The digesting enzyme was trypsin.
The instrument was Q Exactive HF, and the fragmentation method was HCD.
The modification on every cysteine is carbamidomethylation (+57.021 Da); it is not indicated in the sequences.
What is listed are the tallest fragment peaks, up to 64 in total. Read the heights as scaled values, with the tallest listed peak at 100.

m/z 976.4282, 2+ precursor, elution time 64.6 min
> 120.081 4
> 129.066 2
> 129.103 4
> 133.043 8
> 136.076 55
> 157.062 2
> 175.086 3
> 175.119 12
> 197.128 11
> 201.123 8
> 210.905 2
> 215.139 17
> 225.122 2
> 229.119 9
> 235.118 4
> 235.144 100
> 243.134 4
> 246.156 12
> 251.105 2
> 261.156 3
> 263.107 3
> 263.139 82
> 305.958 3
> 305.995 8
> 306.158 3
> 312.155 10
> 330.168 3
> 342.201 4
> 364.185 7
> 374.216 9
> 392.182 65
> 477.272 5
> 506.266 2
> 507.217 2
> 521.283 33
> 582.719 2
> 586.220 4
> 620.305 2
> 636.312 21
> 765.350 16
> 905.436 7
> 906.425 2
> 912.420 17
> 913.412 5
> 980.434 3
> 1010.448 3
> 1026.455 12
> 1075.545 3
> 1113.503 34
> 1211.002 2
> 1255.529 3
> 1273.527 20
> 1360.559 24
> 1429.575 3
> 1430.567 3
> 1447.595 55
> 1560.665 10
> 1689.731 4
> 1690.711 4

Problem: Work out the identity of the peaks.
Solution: {"175.12": "y1", "246.16": "y2", "374.22": "y3", "521.28": "y4", "636.31": "y5", "765.35": "y6", "912.42": "y7", "1026.46": "y8", "1113.50": "y9", "1273.53": "y10", "1360.56": "y11", "1447.60": "y12", "1560.67": "y13", "1689.73": "y14", "263.14": "b2", "392.18": "b3", "1255.53": "y10-H2O", "1429.58": "y12-H2O", "1430.57": "y12-NH3", "235.14": "a2", "364.19": "a3", "201.12": "internal-IS", "215.14": "internal-EI-CO", "225.12": "internal-EI-H2O", "229.12": "internal-VE", "243.13": "internal-EI", "312.16": "internal-EIS-H2O", "330.17": "internal-EIS", "342.20": "internal-VEI", "120.08": "Imm-F", "133.04": "Imm-C(cam)", "136.08": "Imm-Y"}

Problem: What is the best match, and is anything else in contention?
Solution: YVEISSCSNFEDFQAR (99%)